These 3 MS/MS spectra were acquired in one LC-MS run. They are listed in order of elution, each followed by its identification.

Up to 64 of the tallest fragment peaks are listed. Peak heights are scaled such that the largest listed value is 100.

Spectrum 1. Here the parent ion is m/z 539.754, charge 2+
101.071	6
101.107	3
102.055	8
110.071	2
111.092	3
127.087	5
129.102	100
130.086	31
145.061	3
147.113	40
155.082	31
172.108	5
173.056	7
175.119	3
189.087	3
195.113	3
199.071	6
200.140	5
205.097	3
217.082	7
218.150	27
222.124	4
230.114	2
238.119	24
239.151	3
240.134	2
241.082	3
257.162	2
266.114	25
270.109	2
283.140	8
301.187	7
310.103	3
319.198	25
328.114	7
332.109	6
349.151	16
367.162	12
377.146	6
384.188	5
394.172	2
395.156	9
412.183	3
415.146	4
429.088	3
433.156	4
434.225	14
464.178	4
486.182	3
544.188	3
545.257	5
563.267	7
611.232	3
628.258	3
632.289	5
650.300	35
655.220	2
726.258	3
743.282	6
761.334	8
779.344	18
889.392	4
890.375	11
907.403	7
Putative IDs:
1) (carb)-KQESEDTAK (prob. 0.99)
Fragment ions: 147.113 (y1) | 218.150 (y2) | 319.198 (y3) | 434.225 (y4) | 563.267 (y5) | 650.300 (y6) | 779.344 (y7) | 907.403 (y8) | 172.108 (b1) | 129.102 (y1-H2O) | 130.086 (y1-NH3) | 200.140 (y2-H2O) | 301.187 (y3-H2O) | 545.257 (y5-H2O) | 632.289 (y6-H2O) | 761.334 (y7-H2O) | 889.392 (y8-H2O) | 890.375 (y8-NH3) | 283.140 (b2-NH3) | 412.183 (b3-NH3) | 628.258 (b5-NH3) | 743.282 (b6-NH3) | 189.087 (int ES-CO) | 199.071 (int ES-H2O) | 217.082 (int ES) | 332.109 (int SED) | 433.156 (int SEDT) | 101.071 (immonium Q) | 101.107 (immonium K) | 102.055 (immonium E)

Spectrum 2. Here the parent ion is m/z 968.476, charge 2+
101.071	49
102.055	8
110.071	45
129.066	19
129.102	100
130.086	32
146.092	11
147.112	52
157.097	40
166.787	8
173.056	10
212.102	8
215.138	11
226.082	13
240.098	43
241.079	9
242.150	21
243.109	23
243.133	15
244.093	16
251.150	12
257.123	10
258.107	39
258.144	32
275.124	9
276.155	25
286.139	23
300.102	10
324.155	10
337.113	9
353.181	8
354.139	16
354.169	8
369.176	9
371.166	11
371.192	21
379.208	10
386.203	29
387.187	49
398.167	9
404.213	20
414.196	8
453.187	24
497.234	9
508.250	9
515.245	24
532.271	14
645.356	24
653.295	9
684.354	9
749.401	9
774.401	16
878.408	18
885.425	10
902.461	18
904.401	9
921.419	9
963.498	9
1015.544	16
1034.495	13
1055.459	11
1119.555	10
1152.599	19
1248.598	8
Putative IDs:
1) (carb)-LEQNQQHLQELQQEK (prob. 0.99)
Fragment ions: 147.112 (y1) | 276.155 (y2) | 404.213 (y3) | 532.271 (y4) | 645.356 (y5) | 774.401 (y6) | 902.461 (y7) | 1015.544 (y8) | 1152.599 (y9) | 157.097 (b1) | 286.139 (b2) | 414.196 (b3) | 921.419 (b7) | 1034.495 (b8) | 130.086 (y1-NH3) | 387.187 (y3-NH3) | 515.245 (y4-NH3) | 885.425 (y7-NH3) | 904.401 (b7-NH3) | 129.102 (a1) | 258.144 (a2) | 386.203 (a3) | 215.138 (int EL-CO) | 240.098 (int EQ-H2O) | 242.150 (int LQ) | 243.109 (int QN) | 243.133 (int EL) | 251.150 (int HL) | 257.123 (int QQ) | 258.107 (int EQ) | 353.181 (int LQE-H2O) | 371.166 (int QNQ) | 371.192 (int LQE) | 379.208 (int QHL) | 508.250 (int HLQE) | 101.071 (immonium Q) | 102.055 (immonium E) | 110.071 (immonium H)

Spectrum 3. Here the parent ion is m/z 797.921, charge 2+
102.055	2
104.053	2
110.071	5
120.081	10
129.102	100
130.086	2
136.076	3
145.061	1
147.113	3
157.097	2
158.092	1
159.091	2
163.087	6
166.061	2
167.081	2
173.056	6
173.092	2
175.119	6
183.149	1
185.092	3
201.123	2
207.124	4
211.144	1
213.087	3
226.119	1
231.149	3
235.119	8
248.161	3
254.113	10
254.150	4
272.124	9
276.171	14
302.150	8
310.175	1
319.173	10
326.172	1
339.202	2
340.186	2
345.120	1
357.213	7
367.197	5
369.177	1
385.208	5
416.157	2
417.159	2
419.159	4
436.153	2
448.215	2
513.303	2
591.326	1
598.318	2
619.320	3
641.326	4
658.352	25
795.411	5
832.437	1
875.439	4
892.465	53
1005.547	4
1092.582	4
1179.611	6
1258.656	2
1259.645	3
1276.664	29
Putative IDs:
1) (carb)-FKPSSLPHPLEGSR (prob. 0.99)
Fragment ions: 175.119 (y1) | 448.215 (y4) | 658.352 (y6) | 795.411 (y7) | 892.465 (y8) | 1005.547 (y9) | 1092.582 (y10) | 1179.611 (y11) | 319.173 (b2) | 1276.664 (b11) | 158.092 (y1-NH3) | 641.326 (y6-NH3) | 875.439 (y8-NH3) | 302.150 (b2-NH3) | 1258.656 (b11-H2O) | 1259.645 (b11-NH3) | 163.087 (a1) | 145.061 (int GS) | 157.097 (int PS-CO) | 167.081 (int PS-H2O) | 183.149 (int LP-CO) | 185.092 (int PS) | 201.123 (int SL) | 207.124 (int PH-CO) | 211.144 (int LP) | 235.119 (int PH) | 254.113 (int PSS-H2O) | 272.124 (int PSS) | 340.186 (int PLE) | 385.208 (int PSSL) | 619.320 (int PSSLPH) | 102.055 (immonium E) | 110.071 (immonium H) | 120.081 (immonium F)

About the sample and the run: The sample material stems from Homo sapiens. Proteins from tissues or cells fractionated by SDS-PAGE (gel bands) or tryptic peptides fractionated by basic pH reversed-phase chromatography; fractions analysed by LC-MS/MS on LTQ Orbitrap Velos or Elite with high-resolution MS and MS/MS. Experimental condition: clinical group: histologically normal; time: adult; material: monocytes; extract: basic reversed-phase peptide fractionation; method: basic reversed-phase fractionation, LTQ Orbitrap Velos; fraction: 23. Protein cleavage by trypsin. These are HCD spectra.